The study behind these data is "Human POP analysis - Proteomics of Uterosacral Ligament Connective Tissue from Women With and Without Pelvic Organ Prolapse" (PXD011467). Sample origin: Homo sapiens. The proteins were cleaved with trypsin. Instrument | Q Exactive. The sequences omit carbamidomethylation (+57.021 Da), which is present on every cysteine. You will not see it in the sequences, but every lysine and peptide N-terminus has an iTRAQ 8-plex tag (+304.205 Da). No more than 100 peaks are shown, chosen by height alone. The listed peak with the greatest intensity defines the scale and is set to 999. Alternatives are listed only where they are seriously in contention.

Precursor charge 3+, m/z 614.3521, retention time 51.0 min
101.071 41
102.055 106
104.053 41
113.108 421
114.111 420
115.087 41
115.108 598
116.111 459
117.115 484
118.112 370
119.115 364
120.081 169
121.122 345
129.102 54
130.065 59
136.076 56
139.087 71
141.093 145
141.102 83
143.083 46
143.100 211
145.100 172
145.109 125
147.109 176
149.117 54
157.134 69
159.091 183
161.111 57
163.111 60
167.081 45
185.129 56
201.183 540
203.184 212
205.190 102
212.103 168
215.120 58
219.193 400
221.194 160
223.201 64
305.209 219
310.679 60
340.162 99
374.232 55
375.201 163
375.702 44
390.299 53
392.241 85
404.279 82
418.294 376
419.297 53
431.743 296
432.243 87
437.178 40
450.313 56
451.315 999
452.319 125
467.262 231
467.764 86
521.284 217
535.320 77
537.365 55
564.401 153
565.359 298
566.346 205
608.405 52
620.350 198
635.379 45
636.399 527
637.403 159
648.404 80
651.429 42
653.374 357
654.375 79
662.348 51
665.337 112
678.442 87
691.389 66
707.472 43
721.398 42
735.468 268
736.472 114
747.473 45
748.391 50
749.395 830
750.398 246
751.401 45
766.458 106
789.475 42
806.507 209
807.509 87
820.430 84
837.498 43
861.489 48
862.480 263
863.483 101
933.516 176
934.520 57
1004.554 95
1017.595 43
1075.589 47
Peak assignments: {"451.315": "y1", "566.346": "y2", "653.374": "y3", "766.458": "y4", "837.498": "y5", "392.241": "b1", "521.284": "b2", "620.350": "b3", "749.395": "b4", "862.480": "b5", "933.516": "b6", "1004.554": "b7", "1075.589": "b8", "721.398": "a4", "102.055": "imm E", "305.209": "cleaved tag", "113.108": "tag reporter", "114.111": "tag reporter", "115.108": "tag reporter", "116.111": "tag reporter", "117.115": "tag reporter", "118.112": "tag reporter", "119.115": "tag reporter", "121.122": "tag reporter", "452.319": "y1 13C", "654.375": "y3 13C", "750.398": "b4 13C", "751.401": "b4 13C2", "863.483": "b5 13C", "934.520": "b6 13C"}
First choice: SEVELAAALSDK [confident, 99%]
Modifications: only the fixed ones
Theoretical neutral mass: 1840.0403 Da
Mass error: -3.2 ppm
Matched intensity: 49%
Backbone bonds with an ion: 11 of 11
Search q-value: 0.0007
Protein's organism: Homo sapiens
Residues the ladder does not order: none